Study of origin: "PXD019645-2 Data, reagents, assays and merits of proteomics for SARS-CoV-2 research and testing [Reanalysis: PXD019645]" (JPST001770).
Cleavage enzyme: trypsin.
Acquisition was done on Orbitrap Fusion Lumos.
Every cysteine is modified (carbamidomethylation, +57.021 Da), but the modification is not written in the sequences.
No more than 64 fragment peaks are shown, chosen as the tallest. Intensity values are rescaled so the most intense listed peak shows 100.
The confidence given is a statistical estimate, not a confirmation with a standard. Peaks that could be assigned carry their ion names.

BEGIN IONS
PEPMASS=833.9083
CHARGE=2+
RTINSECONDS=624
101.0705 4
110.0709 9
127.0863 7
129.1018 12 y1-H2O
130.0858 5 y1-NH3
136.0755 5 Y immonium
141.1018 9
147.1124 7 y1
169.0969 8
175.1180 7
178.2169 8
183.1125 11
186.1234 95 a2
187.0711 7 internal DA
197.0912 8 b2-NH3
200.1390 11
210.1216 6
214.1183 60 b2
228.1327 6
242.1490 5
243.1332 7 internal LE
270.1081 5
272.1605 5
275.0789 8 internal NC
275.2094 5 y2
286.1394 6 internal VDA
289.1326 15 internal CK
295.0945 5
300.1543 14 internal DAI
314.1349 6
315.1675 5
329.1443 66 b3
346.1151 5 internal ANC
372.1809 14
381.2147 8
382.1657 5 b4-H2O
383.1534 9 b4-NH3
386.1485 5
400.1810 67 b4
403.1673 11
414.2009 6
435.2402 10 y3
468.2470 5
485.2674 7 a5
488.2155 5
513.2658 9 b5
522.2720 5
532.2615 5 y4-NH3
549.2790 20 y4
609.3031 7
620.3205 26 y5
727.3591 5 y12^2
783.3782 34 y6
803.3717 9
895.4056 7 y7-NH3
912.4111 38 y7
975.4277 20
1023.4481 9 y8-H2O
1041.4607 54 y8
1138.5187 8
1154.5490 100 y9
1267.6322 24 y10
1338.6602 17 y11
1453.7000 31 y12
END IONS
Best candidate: NVDAILEEYANCKK (prob. 0.99)
Precursor error: -0.7 ppm
Intensity explained: 79%
Bond coverage: 12 of 13
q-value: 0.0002
Residues whose order the peaks leave open: N1-V2